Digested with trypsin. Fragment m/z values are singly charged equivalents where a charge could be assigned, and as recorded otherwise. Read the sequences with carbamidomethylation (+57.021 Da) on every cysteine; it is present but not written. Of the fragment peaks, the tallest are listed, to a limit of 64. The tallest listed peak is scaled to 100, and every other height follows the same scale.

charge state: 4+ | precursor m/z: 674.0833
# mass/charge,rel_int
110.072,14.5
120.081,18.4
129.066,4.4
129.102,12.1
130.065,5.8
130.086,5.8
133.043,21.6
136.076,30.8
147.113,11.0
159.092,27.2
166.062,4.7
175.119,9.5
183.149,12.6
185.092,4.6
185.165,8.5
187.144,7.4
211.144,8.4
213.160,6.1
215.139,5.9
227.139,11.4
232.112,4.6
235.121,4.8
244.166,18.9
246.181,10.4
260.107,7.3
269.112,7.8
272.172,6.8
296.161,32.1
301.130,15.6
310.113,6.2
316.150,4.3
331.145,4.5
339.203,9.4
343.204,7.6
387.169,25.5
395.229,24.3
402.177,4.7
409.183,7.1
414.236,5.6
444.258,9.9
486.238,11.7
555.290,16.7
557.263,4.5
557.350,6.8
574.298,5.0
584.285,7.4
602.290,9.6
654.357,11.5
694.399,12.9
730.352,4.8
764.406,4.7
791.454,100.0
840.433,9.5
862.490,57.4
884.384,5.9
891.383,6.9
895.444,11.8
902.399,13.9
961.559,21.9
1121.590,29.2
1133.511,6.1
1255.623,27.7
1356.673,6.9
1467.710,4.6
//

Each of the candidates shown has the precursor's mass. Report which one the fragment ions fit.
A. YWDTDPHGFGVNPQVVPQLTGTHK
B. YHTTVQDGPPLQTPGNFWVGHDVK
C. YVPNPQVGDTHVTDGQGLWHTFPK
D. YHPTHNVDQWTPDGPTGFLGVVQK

Chosen: B (YHTTVQDGPPLQTPGNFWVGHDVK). b and y ions matched: 1 for A, 12 for B, 2 for C and 2 for D.

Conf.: 99%
Peaks accounted for: y1 147.113, y2 246.181, y5 555.290, y6 654.357, y7 840.433, y11 1255.623, y12 1356.673, b2 301.130, b3 402.177, b5 602.290, b6 730.352, b8 902.399, y1-18 129.102, y1-17 130.086, y13-17 1467.710, b5-18 584.285, b8-18 884.384, a5 574.298, int. GHD 310.113, int. PLQ 339.203, int. VGHD 409.183, immonium H 110.072, immonium F 120.081, immonium Y 136.076, immonium W 159.092